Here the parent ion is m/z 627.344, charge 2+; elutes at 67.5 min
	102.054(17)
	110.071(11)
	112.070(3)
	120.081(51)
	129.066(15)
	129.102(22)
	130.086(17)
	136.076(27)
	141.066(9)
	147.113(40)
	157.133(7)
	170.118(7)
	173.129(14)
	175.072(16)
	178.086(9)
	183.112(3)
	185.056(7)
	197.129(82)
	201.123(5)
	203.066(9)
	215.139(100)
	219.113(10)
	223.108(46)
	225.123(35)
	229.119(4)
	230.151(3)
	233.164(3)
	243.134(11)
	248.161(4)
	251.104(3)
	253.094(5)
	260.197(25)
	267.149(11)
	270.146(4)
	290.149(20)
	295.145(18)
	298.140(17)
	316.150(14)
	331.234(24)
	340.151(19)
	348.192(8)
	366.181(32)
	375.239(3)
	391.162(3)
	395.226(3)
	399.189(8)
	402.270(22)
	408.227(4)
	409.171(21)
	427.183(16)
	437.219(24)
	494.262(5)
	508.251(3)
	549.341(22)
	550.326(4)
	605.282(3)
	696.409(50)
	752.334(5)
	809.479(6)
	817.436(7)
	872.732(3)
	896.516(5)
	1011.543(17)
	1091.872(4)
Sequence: ELDSLFFAAIK
Chance of being right: 0.99
Share of listed intensity explained: 69%
Cleavages seen: 8 of 10
From protein: Galactokinase (galK, S5ZYL5)
Position in protein: 326-336
Neutral mass: 1252.673 Da
Order not shown by the fragments: E1-L2, S4-L5
Ions assigned:
147.11,y1+
260.20,y2+
331.23,y3+
402.27,y4+
549.34,y5+
696.41,y6+
896.52,y8+
1011.54,y9+
243.13,b2+
129.10,y1-H2O+
130.09,y1-NH3+
225.12,b2-H2O+
340.15,b3-H2O+
427.18,b4-H2O+
102.05,a1+
215.14,a2+
173.13,internal SL-CO
175.07,internal DS-CO
183.11,internal SL-H2O
185.06,internal DS-H2O
201.12,internal SL
203.07,internal DS
219.11,internal FA
229.12,internal LD
267.15,internal FF-CO
290.15,internal FAA
295.15,internal FF
298.14,internal LDS-H2O
316.15,internal LDS
348.19,internal SLF
366.18,internal FFA
408.23,internal LFF
437.22,internal FFAA
120.08,F immonium

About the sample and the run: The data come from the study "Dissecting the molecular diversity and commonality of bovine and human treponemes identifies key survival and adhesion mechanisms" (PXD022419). Experimental condition: organism: Treponema pedis; material: cell pellet. For digestion, trypsin was used. Data acquired on Q Exactive.